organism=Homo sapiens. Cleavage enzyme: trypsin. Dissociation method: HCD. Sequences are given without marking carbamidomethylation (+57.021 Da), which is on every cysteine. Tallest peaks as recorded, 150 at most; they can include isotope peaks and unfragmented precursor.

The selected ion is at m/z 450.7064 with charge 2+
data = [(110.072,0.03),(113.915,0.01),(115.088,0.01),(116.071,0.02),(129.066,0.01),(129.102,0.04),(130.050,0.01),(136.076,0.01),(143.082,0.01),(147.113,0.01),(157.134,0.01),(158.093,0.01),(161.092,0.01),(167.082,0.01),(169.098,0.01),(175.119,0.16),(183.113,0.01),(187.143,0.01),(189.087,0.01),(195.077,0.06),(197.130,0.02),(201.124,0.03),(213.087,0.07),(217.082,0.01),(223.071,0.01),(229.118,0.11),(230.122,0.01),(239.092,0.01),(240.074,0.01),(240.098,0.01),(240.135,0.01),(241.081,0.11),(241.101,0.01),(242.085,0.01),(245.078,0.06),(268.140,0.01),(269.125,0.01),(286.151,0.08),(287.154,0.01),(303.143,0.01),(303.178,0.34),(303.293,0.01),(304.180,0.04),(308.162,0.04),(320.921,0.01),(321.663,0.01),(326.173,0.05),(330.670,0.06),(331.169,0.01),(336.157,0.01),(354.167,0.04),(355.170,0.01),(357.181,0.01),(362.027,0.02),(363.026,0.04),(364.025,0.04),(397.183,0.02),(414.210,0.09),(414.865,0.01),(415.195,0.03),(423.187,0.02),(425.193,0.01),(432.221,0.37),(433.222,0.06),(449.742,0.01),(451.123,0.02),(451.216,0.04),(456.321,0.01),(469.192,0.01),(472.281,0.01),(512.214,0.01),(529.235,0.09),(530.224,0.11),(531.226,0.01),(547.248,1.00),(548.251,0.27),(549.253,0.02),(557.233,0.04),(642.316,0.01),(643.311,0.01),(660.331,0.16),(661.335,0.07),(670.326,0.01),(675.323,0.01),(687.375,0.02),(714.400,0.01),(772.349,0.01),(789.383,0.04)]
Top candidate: (pyro)-QEIDEQR
Reliability: 0.99
Modifications: cyclisation to pyroglutamate on the N-terminus
Chemical formula: C36H57N11O16
Calculated mass: 899.3985 Da
Precursor mass error: -0.3 ppm
Intensity explained: 82%
Bond coverage: 6 of 6
Protein: Cerebellar degeneration-related protein 2 (CDR2, Q01850)
Species: Homo sapiens
Residues the ladder does not order: none
Explained peaks: y4 at 547.248, y3 at 432.221, y2 at 303.178, y4 13C at 548.251, y1 at 175.119, y5 at 660.331, y4-NH3 at 530.224, int(ID) at 229.118, b2 at 241.081, y4-H2O at 529.235, y3-H2O at 414.210, y2-NH3 at 286.151, a2 at 213.087, y5 13C at 661.335, int(DE) at 245.078, y5(2+) at 330.670, y3 13C at 433.222, a3 at 326.173, y2 13C at 304.180, b3 at 354.167, y6 at 789.383, int(ID-CO) at 201.124, y3-NH3 at 415.195, y4 13C2 at 549.253, b3-H2O at 336.157, y5-H2O at 642.316, int(ID) 13C at 230.122, y4-NH3 13C at 531.226, y5-NH3 at 643.311, y1-NH3 at 158.093, b4 at 469.192, int(DE-CO) at 217.082, y5(2+) 13C at 331.169, y6-NH3 at 772.349, b2-H2O at 223.071, y5-H2O(2+) at 321.663, b3 13C at 355.170, y2-NH3 13C at 287.154, b2 13C at 242.085